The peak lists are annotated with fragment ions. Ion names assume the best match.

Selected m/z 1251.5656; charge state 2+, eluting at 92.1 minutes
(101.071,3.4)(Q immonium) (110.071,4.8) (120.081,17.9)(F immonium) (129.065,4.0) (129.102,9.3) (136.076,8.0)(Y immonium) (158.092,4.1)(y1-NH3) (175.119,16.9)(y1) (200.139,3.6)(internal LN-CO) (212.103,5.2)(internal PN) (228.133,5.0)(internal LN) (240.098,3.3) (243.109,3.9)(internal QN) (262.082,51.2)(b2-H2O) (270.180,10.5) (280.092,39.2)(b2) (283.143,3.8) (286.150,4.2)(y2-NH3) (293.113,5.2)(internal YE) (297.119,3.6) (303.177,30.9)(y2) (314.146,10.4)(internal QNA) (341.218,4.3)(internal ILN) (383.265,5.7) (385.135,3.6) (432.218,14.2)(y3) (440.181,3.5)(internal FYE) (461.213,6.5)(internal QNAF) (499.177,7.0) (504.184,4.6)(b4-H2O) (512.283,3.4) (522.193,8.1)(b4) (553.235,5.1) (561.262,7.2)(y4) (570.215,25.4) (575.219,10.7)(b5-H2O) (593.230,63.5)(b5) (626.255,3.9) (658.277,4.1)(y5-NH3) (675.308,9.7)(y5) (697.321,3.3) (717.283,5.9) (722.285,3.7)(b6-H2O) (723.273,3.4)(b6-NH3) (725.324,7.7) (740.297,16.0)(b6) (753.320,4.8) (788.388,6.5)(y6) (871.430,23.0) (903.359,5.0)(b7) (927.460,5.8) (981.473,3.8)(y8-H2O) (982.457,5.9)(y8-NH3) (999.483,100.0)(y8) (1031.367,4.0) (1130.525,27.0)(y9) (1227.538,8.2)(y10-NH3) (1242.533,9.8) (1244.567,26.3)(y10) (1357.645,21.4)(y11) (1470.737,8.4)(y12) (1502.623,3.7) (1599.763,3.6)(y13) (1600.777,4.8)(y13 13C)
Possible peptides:
1. EQQNAFYEILNMPNLNEEQR + a sodium ion in place of a proton (+21.982 Da) (site open) | 90%
From protein: Immunoglobulin G-binding protein A (spa, P38507)
Protein positions: 161-180
Measured neutral mass: 2501.117 Da

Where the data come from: The sample was obtained from Mus musculus. Cleavage enzyme: trypsin. Data were collected with HCD fragmentation on Q Exactive HF.